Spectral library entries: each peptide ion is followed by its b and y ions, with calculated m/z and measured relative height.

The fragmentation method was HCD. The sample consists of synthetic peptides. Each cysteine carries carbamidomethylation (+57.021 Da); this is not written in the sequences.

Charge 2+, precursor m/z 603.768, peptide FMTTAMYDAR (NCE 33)
175.119 14 y1
246.156 63 y2
279.116 18 b2
361.183 4 y3
380.164 4 b3
524.246 13 y4
655.287 31 y5
726.324 40 y6
827.372 39 y7
928.419 100 y8
1059.460 11 y9

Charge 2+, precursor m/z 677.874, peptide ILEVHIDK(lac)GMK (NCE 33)
147.113 21 y1
227.175 67 b2
278.153 8 y2
335.175 13 y3
356.218 48 b3
450.734 66 y7++
455.286 5 b4
500.268 25 y8++
535.291 47 y4
564.790 19 y9++
592.345 18 b5
621.332 40 y10++
650.318 52 y5
705.429 7 b6
763.402 65 y6
820.456 9 b7
900.461 100 y7
999.529 40 y8
1020.572 4 b8
1077.594 14 b9
1128.572 55 y9
1208.634 3 b10
1241.656 10 y10

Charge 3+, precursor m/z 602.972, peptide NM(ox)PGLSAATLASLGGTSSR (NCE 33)
175.119 10 y1
262.086 23 b2
262.151 2 y2
339.182 2 y7++
349.183 4 y3
416.160 2 b4
450.231 4 y4
507.252 23 y5
529.244 7 b5
564.274 100 y6
616.276 4 b6
677.358 19 y7
687.313 6 b7
758.350 10 b8
764.390 47 y8
773.415 1 y17++
835.427 33 y9
859.398 13 b9
948.511 6 y10
972.482 2 b10
1043.519 1 b11
1049.559 3 y11
1120.596 1 y12
1191.633 1 y13

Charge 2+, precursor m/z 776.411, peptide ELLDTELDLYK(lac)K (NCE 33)
147.113 38 y1
243.134 100 b2
347.229 83 y2
356.218 6 b3
471.245 7 b4
510.292 57 y3
572.293 12 b5
623.376 41 y4
738.403 58 y5
851.487 71 y6
929.446 5 b8
980.530 46 y7
1081.578 60 y8
1196.604 97 y9
1309.689 55 y10
1422.773 2 y11